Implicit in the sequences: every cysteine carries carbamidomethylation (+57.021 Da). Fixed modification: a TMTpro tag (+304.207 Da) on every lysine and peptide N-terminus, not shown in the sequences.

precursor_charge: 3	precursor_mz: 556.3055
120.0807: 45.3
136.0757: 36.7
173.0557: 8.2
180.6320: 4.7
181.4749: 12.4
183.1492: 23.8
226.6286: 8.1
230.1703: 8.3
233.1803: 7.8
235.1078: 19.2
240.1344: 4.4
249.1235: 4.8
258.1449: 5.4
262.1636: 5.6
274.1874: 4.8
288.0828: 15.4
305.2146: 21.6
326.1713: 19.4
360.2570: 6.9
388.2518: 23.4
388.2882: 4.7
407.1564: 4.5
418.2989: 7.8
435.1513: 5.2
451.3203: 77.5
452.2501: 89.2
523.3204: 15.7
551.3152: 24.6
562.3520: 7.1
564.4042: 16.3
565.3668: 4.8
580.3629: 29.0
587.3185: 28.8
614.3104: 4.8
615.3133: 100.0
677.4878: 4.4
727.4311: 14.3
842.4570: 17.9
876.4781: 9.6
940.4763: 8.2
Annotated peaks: 451.3203 is y1, 580.3629 is y2, 727.4311 is y3, 842.4570 is y4, 452.2501 is b1, 615.3133 is b2, 940.4763 is b5, 562.3520 is y2-H2O, 551.3152 is b2-CH4SO, 876.4781 is b5-CH4SO, 587.3185 is a2, 326.1713 is PID internal, 120.0807 is immonium F, 136.0757 is immonium Y, 305.2146 is tag ion
Candidate sequences:
1. M(ox)YPIDFEK: firm
Formula: C65[13C]14H121N11[15N]4O21S
Error: +0.8 ppm
Share of listed intensity explained: 70%
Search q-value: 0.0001
Order not shown by the fragments: P3-I4

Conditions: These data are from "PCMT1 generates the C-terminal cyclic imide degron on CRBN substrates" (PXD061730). Species listed for the study: Homo sapiens and Mus musculus. Urea lysis, reduction and alkylation, methanol-chloroform precipitation, Lys-C/trypsin digestion, TMTpro 16-plex labelling, high-pH reverse-phase fractionation into 20 pooled fractions, LC-MS/MS on an Orbitrap Eclipse. Sample conditions: run type: fraction series; material: hippocampus; tmt channels: wild type and Crbn knockout mice (4 each); fraction: 14. The sample was digested using trypsin. Fragmentation by HCD; spectra measured on Orbitrap Eclipse.